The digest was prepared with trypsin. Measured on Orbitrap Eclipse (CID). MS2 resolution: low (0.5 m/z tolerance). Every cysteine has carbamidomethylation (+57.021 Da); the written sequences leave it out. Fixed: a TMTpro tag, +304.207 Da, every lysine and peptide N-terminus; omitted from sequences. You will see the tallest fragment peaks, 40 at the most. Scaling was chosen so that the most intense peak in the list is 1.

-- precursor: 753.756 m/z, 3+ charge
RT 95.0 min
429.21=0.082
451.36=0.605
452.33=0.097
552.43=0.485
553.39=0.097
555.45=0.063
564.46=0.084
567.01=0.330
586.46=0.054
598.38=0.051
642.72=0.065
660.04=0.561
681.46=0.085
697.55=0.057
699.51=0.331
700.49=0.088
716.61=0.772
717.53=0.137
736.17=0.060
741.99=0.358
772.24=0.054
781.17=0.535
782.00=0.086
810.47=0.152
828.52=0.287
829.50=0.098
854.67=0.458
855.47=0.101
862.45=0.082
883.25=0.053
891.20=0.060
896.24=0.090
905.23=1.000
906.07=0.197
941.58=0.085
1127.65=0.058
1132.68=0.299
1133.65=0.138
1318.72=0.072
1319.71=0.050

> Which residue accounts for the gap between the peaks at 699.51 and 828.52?
Gap: 129.01 | Match: glutamate (E) | Residue mass: 129.04

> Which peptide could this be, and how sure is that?
IEGLDSNVWIEFTK
Confidence: near certain
Other contenders: n/a

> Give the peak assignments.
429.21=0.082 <none>
451.36=0.605 <y1>
452.33=0.097 <y1 iso1>
552.43=0.485 <y2>
553.39=0.097 <y2 iso1>
555.45=0.063 <none>
564.46=0.084 <y6(2+)>
567.01=0.330 <b8(2+)>
586.46=0.054 <b3-H2O>
598.38=0.051 <none>
642.72=0.065 <none>
660.04=0.561 <b9(2+)>
681.46=0.085 <y3-H2O>
697.55=0.057 <none>
699.51=0.331 <y3>
700.49=0.088 <y3 iso1>
716.61=0.772 <b10(2+)>
717.53=0.137 <none>
736.17=0.060 <none>
741.99=0.358 <none>
772.24=0.054 <none>
781.17=0.535 <b11(2+)>
782.00=0.086 <none>
810.47=0.152 <y4-H2O>
828.52=0.287 <y4>
829.50=0.098 <y4 iso1>
854.67=0.458 <b12(2+)>
855.47=0.101 <none>
862.45=0.082 <none>
883.25=0.053 <none>
891.20=0.060 <none>
896.24=0.090 <b13-H2O(2+)>
905.23=1.000 <b13(2+)>
906.07=0.197 <none>
941.58=0.085 <y5>
1127.65=0.058 <y6>
1132.68=0.299 <b8>
1133.65=0.138 <b8 iso1>
1318.72=0.072 <b9>
1319.71=0.050 <b9 iso1>

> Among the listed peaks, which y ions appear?
y1, y2, y3, y4, y5 and y6.

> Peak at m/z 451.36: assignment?
The peak at m/z 451.36 is y1: the last residue (K), charge 1+.